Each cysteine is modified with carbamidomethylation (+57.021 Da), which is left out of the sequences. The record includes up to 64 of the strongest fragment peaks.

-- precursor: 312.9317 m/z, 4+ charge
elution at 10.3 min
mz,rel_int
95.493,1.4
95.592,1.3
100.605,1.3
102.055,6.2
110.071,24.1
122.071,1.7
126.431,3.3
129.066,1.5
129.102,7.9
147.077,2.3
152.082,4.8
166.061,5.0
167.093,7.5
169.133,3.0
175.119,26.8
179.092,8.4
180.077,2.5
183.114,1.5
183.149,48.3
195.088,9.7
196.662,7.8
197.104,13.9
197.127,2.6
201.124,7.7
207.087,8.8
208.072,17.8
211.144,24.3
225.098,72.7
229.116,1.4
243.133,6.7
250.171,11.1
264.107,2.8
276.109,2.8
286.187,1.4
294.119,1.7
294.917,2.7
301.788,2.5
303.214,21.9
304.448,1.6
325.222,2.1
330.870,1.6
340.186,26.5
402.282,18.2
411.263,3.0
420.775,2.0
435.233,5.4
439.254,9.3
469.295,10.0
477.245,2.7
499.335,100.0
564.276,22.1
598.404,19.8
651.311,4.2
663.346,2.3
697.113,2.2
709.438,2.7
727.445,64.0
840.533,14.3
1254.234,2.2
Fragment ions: [(175.12, "y(1) +R"), (303.21, "y(2) +K"), (402.28, "y(3) +V"), (499.34, "y(4) +P"), (250.17, "y(4) 2+"), (598.40, "y(5) +V"), (727.45, "y(6) +E"), (840.53, "y(7) +I"), (469.30, "y(8) 2+ +P"), (651.31, "b(6)"), (286.19, "y(2)-NH3"), (709.44, "y(6)-H2O"), (294.12, "b(3)-H2O"), (147.08, "a(2)"), (169.13, "int. VP-CO"), (183.15, "int. PI-CO"), (197.10, "int. SH-CO"), (197.13, "int. VP"), (201.12, "int. EV-CO"), (207.09, "int. SH-H2O"), (211.14, "int. PI"), (225.10, "int. SH"), (229.12, "int. EV"), (243.13, "int. IE"), (325.22, "int. PVK"), (340.19, "int. PIE"), (435.23, "int. SHPI"), (439.25, "int. PIEV"), (477.25, "int. HPIE"), (102.06, "imm E"), (110.07, "imm H")]
What it could be: {"SSHPIEVPVKR": "strong, 95%"}
PTMs: none
Calculated monoisotopic mass: 1247.6986 Da
Intensity explained: 81%
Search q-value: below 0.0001
Source protein: Aminopeptidase (SMACR_00380, A0A8S8ZP02)
Protein positions: 476-486
Neutral mass: 1247.698 Da
Order not shown by the fragments: S1-H3

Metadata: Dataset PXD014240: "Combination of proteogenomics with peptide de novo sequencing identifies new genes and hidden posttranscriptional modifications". Source organism: Sordaria macrospora. Sample conditions: strain: R19027 (wild type); genotype: wild type; genome: PRJNA391581; material: mycelium; time: 7 days; medium: BMM liquid medium; method: trypsin digestion, pH 8. The sample was digested using trypsin.